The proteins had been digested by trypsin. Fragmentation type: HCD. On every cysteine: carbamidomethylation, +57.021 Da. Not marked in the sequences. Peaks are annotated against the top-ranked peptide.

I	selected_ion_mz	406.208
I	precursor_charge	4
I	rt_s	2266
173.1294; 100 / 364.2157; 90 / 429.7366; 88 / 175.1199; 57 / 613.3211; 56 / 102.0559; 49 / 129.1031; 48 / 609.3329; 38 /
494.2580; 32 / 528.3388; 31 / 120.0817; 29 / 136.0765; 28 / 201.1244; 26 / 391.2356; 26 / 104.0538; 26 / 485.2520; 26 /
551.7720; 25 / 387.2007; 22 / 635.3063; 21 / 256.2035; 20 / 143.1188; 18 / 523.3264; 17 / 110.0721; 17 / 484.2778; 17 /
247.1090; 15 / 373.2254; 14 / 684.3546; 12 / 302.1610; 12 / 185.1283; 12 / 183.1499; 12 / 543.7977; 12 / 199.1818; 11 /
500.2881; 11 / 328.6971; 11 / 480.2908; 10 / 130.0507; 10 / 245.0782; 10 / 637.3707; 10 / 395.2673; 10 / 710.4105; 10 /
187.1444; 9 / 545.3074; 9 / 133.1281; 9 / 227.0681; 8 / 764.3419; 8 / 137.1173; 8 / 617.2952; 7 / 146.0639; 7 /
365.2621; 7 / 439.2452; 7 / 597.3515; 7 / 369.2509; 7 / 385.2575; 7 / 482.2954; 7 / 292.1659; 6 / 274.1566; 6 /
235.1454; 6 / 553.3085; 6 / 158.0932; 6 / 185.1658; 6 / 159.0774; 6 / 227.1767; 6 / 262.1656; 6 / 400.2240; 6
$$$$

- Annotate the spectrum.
  175.1199: y1 +R, 387.2007: y3 +PD, 500.2881: y4 +L, 328.6971: y5++ +R, 364.2157: y6++ +A, 429.7366: y7++ +M, 494.2580: y8++ +E, 551.7720: y9++ +D, 292.1659: b2 +KY, 391.2356: b3 +V, 635.3063: b5 +ED, 158.0932: y1-NH3, 485.2520: y8-H2O++, 274.1566: b2-H2O, 373.2254: b3-H2O, 617.2952: b5-H2O, 227.0681: int. ED-H2O, 245.0782: int. ED, 102.0559: imm E, 104.0538: imm M, 136.0765: imm Y

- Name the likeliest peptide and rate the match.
  KYVEDEMARLPDR (prob. 99%)

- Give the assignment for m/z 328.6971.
  The peak at m/z 328.6971 belongs to y5++, i.e. the last 5 residues (RLPDR), charge 2+.

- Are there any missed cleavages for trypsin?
  2 skipped, after K1 and R9.